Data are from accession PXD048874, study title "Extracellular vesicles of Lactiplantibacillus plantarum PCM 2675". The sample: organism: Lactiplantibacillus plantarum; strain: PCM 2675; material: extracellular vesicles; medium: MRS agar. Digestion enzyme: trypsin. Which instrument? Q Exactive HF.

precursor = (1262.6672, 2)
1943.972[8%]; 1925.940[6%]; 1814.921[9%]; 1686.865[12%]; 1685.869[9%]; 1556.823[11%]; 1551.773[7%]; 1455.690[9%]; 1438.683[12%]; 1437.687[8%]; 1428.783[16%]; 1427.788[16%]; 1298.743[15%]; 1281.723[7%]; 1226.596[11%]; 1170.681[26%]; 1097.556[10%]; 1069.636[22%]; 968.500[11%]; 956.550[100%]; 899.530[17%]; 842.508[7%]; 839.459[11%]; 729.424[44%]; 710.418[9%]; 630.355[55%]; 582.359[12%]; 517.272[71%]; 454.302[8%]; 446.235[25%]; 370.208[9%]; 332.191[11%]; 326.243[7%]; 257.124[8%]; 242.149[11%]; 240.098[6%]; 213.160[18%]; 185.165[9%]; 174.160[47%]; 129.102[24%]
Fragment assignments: 332.191 y3+, 446.235 y4+, 517.272 y5+, 630.355 y6+, 729.424 y7+, 842.508 y8+, 899.530 y9+, 956.550 y10+, 1069.636 y11+, 1170.681 y12+, 1298.743 y13+, 1427.788 y14+, 1556.823 y15+, 1685.869 y16+, 1814.921 y17+, 213.160 b2+, 326.243 b3+, 454.302 b4+, 582.359 b5+, 710.418 b6+, 839.459 b7+, 968.500 b8+, 1226.596 b10+, 1455.690 b12+, 129.102 y1-H2O+, 1281.723 y13-NH3+, 1925.940 y18-NH3+, 1437.687 b12-H2O+, 185.165 a2+, 242.149 internal-LQ, 257.124 internal-QQ, 370.208 internal-LQQ, 1428.783 y14+ isotope, 1438.683 b12-H2O+ isotope, 1686.865 y16+ isotope
Sequence: VILQQQEEEEQTIGGIVIANNAK (prob. 0.99)
Mods: none; Elemental formula: C108H182N30O39; Theoretical neutral mass: 2523.3180 Da; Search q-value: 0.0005; Stretches of unproven order: V1-I2, N21-K23